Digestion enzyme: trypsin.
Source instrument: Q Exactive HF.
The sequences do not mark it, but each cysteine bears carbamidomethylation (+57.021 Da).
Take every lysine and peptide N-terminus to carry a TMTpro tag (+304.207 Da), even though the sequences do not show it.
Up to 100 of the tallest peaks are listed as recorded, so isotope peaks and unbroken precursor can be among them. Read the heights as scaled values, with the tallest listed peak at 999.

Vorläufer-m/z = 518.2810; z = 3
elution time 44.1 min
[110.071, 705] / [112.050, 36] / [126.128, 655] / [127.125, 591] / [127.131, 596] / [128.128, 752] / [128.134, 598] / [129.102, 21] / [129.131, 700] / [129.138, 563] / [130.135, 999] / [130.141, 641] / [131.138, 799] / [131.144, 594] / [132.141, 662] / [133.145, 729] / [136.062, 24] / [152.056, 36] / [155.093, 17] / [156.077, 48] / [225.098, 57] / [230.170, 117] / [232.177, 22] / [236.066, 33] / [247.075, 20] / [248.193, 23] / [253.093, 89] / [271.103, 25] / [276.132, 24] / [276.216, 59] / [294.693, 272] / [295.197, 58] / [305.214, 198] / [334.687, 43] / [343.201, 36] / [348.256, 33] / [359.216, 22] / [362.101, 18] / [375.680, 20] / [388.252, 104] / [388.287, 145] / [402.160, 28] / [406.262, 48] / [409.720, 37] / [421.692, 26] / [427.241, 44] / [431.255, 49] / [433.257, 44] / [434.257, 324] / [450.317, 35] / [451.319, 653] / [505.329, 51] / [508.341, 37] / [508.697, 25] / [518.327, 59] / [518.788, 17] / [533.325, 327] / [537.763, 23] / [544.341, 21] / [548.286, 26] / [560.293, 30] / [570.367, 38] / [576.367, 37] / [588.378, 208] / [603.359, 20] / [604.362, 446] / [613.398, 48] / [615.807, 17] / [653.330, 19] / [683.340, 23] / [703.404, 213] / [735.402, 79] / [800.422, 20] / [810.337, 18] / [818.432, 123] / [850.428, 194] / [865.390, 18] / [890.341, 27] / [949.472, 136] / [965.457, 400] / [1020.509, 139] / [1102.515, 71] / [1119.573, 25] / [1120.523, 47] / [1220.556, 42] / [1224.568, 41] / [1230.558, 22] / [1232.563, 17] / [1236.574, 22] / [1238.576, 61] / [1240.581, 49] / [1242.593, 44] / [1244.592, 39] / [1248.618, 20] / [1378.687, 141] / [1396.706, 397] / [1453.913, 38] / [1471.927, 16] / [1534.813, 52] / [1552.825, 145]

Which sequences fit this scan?
EVAMDDHK - very strong

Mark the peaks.
451.319	y1
588.378	y2
294.693	y2^2+
703.404	y3
818.432	y4
409.720	y4^2+
949.472	y5
1020.509	y6
1119.573	y7
560.293	y7^2+
434.257	b1
533.325	b2
604.362	b3
735.402	b4
850.428	b5
965.457	b6
1102.515	b7
570.367	y2-H2O
343.201	y3-H2O^2+
800.422	y4-H2O
406.262	a1
505.329	a2
576.367	a3
1552.825	p
225.098	int DH-CO
247.075	int MD
253.093	int DH
362.101	int MDD
110.071	imm H
305.214	cleaved tag
126.128	reporter
127.125	reporter
127.131	reporter
128.128	reporter
128.134	reporter
129.131	reporter
129.138	reporter
130.135	reporter
130.141	reporter
131.138	reporter
131.144	reporter
132.141	reporter
133.145	reporter
295.197	y2^2+ M+1

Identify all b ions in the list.
b1, b2, b3, b4, b5, b6 and b7.

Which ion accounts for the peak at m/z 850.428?
That's b5 at m/z 850.428, in other words the first 5 residues (EVAMD), charge 1+.

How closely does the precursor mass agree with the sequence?
By calculation the m/z is 518.2810, which means an error of 0.0 ppm.